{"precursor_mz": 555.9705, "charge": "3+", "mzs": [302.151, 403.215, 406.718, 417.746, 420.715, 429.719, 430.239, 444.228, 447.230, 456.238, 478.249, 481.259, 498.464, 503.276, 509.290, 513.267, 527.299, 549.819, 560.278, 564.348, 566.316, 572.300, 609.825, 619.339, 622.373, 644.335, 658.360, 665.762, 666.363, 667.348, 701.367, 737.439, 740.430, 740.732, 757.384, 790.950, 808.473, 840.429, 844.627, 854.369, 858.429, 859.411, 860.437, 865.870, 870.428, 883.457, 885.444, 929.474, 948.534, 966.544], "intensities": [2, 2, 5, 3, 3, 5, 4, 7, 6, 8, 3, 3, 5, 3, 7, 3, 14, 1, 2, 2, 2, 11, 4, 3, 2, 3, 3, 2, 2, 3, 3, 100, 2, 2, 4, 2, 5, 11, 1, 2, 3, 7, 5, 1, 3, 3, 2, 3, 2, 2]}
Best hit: SSTKPAAGGTAPLPPWK (prob. 99%)
Modifications: none
Molecular formula: C76H120N20O22
Bond coverage: 8 of 16
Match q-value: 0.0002
Source protein: Zyxin (ZYX, Q15942)
Species: Homo sapiens
Neutral mass: 1664.890 Da
Assigned peaks: 420.72 (b10-H2O^2+), 429.72 (b10^2+), 430.24 (y3), 456.24 (b11-H2O^2+), 503.28 (y10-H2O^2+), 509.29 (y4-H2O), 527.30 (y4), 572.30 (b6), 609.83 (b14-H2O^2+), 658.36 (b15-H2O^2+), 667.35 (b15^2+), 737.44 (y6), 757.38 (b9), 808.47 (y7), 840.43 (b10-H2O), 858.43 (b10), 929.47 (b11), 948.53 (y9-H2O), 966.54 (y9)

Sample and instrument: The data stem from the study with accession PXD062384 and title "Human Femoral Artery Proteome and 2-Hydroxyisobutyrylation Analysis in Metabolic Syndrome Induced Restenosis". Source organism: Homo sapiens. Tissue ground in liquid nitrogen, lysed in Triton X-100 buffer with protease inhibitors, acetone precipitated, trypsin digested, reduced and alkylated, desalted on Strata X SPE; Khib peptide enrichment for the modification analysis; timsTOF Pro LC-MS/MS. Proteins were proteolysed with trypsin. The spectra were recorded on timsTOF Pro. Processing: isotope clusters collapsed and converted to charge 1; other peaks left as measured.